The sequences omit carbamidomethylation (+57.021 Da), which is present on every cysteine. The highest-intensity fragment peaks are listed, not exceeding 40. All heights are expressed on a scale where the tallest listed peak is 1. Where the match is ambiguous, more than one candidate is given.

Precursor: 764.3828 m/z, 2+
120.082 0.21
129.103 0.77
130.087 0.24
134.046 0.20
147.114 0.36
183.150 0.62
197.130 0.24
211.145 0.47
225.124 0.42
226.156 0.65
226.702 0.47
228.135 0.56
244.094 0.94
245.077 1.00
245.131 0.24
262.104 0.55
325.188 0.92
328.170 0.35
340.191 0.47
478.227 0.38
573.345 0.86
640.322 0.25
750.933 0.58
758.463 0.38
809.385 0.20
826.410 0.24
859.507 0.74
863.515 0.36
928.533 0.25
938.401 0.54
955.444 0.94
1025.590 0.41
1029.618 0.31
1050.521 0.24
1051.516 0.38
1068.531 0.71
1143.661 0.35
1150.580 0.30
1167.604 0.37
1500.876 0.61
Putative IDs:
* QLNHFWEIVVQD, 99%
Precursor error: -0.5 ppm
Bonds covered: 7 of 11
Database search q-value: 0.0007
Protein's organism: Homo sapiens
Precursor neutral mass: 1526.751 Da
Stretches of unproven order: Q1-F5
Assigned peaks:
- 120.082: Imm-F
- 134.046: y1
- 225.124: b2-NH3
- 228.135: int. LN
- 244.094: y2-H2O
- 245.077: y2-NH3
- 262.104: y2
- 478.227: b7++
- 640.322: b5
- 809.385: b6-NH3
- 826.410: b6
- 955.444: b7
- 1050.521: b8-H2O
- 1051.516: b8-NH3
- 1068.531: b8
- 1150.580: b9-NH3
- 1167.604: b9

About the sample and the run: The sample originates from Homo sapiens. The sample: strain: HEK293T; material: nuclear extract; extract: pull-down with biotinylated G4-containing core promoter DNA; treatment: vehicle (DMSO). Digestion of the proteins employed trypsin. Fragmentation by HCD; spectra measured on Orbitrap Exploris 480.